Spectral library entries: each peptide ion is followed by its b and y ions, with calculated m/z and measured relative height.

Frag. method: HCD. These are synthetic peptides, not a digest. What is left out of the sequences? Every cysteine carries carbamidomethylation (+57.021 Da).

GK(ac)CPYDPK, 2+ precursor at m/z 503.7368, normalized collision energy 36
  147.113/11 [y1]
  228.134/49 [b2]
  244.166/100 [y2]
  359.193/6 [y3]
  388.165/12 [b3]
  522.256/3 [y4]
  619.309/19 [y5]
  779.339/14 [y6]

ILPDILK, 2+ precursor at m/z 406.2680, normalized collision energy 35
  147.113/22 [y1]
  227.175/22 [b2]
  260.197/36 [y2]
  293.184/21 [y5++]
  373.281/28 [y3]
  439.255/22 [b4]
  488.308/20 [y4]
  552.339/1 [b5]
  585.361/100 [y5]
  698.445/7 [y6]

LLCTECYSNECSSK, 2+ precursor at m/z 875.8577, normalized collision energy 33
  147.113/9 [y1]
  227.175/53 [b2]
  234.145/16 [y2]
  321.177/30 [y3]
  387.206/37 [b3]
  481.208/50 [y4]
  488.254/3 [b4]
  567.713/6 [y9++]
  610.250/27 [y5]
  617.296/6 [b5]
  632.234/2 [y10++]
  682.758/3 [y11++]
  724.293/33 [y6]
  762.774/12 [y12++]
  811.325/94 [y7]
  974.388/75 [y8]
  1134.419/100 [y9]
  1263.462/65 [y10]
  1364.509/75 [y11]
  1524.540/42 [y12]
  1637.624/2 [y13]

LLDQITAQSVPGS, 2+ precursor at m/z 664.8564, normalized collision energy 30
  106.050/2 [y1]
  227.175/4 [b2]
  260.124/100 [y3]
  342.202/2 [b3]
  359.193/1 [y4]
  470.261/7 [b4]
  583.345/5 [b5]
  684.393/3 [b6]
  755.430/3 [b7]
  883.488/3 [b8]
  970.520/2 [b9]

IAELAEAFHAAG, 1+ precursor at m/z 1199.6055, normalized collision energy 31
  185.128/12 [b2]
  314.171/36 [b3]
  355.172/99 [y4]
  427.255/13 [b4]
  498.292/11 [b5]
  502.241/44 [y5]
  573.278/27 [y6]
  627.335/26 [b6]
  698.372/52 [b7]
  702.321/15 [y7]
  773.358/12 [y8]
  845.440/42 [b8]
  886.442/13 [y9]
  982.499/98 [b9]
  1053.536/100 [b10]
  1124.573/51 [b11]